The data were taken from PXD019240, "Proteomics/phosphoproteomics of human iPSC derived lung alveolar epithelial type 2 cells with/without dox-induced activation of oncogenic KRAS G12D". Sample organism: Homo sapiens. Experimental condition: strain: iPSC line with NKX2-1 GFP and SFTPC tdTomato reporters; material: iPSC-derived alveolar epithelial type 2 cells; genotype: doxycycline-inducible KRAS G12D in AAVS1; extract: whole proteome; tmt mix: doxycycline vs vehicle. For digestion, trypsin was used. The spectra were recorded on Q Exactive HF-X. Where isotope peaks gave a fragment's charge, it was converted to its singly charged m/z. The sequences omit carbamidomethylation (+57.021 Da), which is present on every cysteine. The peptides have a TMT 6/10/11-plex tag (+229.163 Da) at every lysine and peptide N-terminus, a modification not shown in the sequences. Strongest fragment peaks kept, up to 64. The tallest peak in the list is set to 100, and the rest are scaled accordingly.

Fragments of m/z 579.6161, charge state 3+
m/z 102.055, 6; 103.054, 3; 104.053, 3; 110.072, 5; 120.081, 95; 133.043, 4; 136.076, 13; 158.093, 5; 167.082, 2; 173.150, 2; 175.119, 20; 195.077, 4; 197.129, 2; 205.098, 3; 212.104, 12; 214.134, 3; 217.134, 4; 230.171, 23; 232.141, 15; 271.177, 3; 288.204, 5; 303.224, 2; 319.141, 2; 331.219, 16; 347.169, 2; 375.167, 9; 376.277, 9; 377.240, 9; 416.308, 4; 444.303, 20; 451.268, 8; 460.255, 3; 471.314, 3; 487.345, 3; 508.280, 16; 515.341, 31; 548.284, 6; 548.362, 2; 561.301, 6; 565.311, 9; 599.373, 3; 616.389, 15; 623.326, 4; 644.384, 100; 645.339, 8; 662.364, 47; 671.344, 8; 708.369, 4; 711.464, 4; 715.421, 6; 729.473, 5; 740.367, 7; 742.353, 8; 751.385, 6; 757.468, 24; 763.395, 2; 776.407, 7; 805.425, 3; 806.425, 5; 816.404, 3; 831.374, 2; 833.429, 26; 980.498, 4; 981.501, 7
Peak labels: 175.119 y1 +R | 232.141 y2 +G | 347.169 y3 +D | 460.255 y4 +L | 561.301 y5 +T | 708.369 y6 +F | 805.425 y7 +P | 377.240 b1 +F | 508.280 b2 +M | 671.344 b3 +Y | 831.374 b4 +C | 158.093 y1-NH3 | 104.053 imm. M | 120.081 imm. F | 133.043 imm. C(cam) | 136.076 imm. Y | 230.171 whole tag
Shortlist:
#1 FMYCTPFTLDGR	99%
Mods: only the fixed ones; Formula: C76[13C]4H118N17[15N]O21S2; Error: -0.0 ppm; Explained intensity: 33%; Cleavages seen: 11 of 11; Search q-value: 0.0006; From protein: Dedicator of cytokinesis protein 7 (DOCK7, Q96N67)